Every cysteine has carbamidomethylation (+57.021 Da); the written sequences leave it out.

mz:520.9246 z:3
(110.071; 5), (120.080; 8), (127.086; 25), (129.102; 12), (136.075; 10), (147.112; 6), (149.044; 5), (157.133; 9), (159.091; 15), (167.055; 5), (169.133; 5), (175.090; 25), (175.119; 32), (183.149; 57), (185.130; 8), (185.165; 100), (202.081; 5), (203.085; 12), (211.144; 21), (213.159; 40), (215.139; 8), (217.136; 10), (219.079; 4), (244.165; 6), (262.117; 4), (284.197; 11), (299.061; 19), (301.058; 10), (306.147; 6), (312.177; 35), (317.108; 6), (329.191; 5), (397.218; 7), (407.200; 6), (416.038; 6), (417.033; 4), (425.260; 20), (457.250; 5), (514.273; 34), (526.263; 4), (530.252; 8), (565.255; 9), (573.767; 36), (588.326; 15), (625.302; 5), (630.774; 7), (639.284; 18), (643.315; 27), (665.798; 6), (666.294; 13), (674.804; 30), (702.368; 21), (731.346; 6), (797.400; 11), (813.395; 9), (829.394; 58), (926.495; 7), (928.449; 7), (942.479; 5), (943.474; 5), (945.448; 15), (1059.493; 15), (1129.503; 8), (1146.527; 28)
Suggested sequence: VLAMSNDQNYLHR, near certain
Calculated mass: 1559.7515 Da | Error: +0.3 ppm | Backbone bonds with an ion: 10 of 12 | From protein: Protein phosphatase PP2A regulatory subunit A (NEZAVI_LOCUS15418, A0A9P0HTL4) | Residues: 488-500 | Organism: Nezara viridula | Measured neutral mass: 1559.752 Da | Residues whose order the peaks leave open: V1-L2, D7-Q8
What each peak is: 175.119 [y(1)] | 312.177 [y(2)] | 425.260 [y(3)] | 588.326 [y(4)] | 702.368 [y(5)] | 945.448 [y(7)] | 1059.493 [y(8)] | 530.252 [y(8)++] | 1146.527 [y(9)] | 573.767 [y(9)++] | 639.284 [y(10)++] | 674.804 [y(11)++] | 213.159 [b(2)] | 284.197 [b(3)] | 813.395 [y(6)-NH3] | 407.200 [y(6)-NH3++] | 1129.503 [y(9)-NH3] | 565.255 [y(9)-NH3++] | 630.774 [y(10)-NH3++] | 665.798 [y(11)-H2O++] | 666.294 [y(11)-NH3++] | 185.165 [a(2)] | 157.133 [int LA-CO] | 175.090 [int AM-CO] | 185.130 [int LA] | 202.081 [int SN] | 203.085 [int AM] | 219.079 [int MS] | 317.108 [int SND] | 110.071 [immonium H] | 136.075 [immonium Y]

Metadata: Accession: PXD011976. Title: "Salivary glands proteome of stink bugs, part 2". The specimen is from Nezara viridula. Experimental condition: material: salivary glands; sex and stage: mature female; extract: soluble protein extract, trypsin digest. Proteolysis was carried out with trypsin. Spectra were acquired on Q Exactive Plus.